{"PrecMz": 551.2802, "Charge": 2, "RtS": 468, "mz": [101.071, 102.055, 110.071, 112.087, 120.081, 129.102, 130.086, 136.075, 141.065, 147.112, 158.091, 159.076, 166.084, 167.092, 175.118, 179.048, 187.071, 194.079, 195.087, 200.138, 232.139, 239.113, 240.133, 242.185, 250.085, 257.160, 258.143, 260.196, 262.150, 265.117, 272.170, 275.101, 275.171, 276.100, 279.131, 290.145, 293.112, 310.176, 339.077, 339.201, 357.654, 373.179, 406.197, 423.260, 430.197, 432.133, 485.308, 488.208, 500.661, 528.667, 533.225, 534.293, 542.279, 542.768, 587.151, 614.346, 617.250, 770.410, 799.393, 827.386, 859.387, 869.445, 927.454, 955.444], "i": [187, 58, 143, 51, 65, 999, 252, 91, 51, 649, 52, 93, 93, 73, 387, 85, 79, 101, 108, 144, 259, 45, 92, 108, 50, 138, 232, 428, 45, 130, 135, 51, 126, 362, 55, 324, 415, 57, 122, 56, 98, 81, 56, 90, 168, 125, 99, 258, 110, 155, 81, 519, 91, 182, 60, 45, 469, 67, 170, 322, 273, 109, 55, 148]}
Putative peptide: RTDDEPLQK
Assignment confidence: 99%
Other candidates: none
Calculated mass: 1100.5462 Da
Precursor mass error: -0.3 ppm
Cleavages seen: 6 of 8
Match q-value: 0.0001
Observed mass: 1100.546 Da
Stretches of unproven order: R1-D3
Matched peaks: immonium Q 101.071, immonium E 102.055, immonium R-NH3 112.087, y1-H2O 129.102, y1-NH3 130.086, y1 147.112, y2-H2O 257.160, y2-NH3 258.143, y2 275.171, internal-PLQ 339.201, b6^2+ 357.654, b3 373.179, y4 485.308, b4 488.208, parent-NH3^2+ 542.768, y5 614.346, b5 617.250, a7 799.393, b7 827.386, a8 927.454, b8 955.444

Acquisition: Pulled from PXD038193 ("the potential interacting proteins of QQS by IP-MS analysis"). The sample material stems from Arabidopsis thaliana. Digestion was done with trypsin. Fragmentation by HCD; spectra measured on LTQ.